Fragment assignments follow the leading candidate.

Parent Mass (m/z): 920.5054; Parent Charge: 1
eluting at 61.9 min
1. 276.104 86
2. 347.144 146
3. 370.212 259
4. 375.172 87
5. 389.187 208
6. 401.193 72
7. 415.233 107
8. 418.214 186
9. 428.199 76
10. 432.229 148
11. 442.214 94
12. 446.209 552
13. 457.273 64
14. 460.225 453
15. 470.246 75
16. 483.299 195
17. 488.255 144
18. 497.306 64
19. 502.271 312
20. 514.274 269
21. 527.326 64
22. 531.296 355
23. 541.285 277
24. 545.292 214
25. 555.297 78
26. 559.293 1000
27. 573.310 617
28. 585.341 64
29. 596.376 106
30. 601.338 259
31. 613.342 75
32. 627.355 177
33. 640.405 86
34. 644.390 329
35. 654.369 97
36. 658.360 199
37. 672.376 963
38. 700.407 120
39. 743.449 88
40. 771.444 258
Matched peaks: {"389.187": "b_3", "446.209": "b_4", "559.293": "b_5", "672.376": "b_6", "771.444": "b_7", "428.199": "b_4-18", "541.285": "b_5-18", "654.369": "b_6-18", "418.214": "a_4", "531.296": "a_5", "644.390": "a_6", "743.449": "a_7"}
Potential peptides:
* IM(+15.99)QGLLVM - tentative
* VASGMILVM - speculative
* M(+15.99)LANLLVM - speculative
Precursor neutral mass: 919.498 Da

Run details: Sample organism: Homo sapiens. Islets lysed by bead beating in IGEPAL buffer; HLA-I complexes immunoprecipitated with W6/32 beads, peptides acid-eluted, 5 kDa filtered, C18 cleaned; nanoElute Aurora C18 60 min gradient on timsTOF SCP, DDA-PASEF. Experimental condition: material: pancreatic islets; clinical group: non-diabetic donor; treatment: none (untreated); extract: HLA class I-bound peptides (W6/32 immunoprecipitation). Keep in mind that nobody digested this sample with a protease before measuring it. Note that the instrument was timsTOF SCP.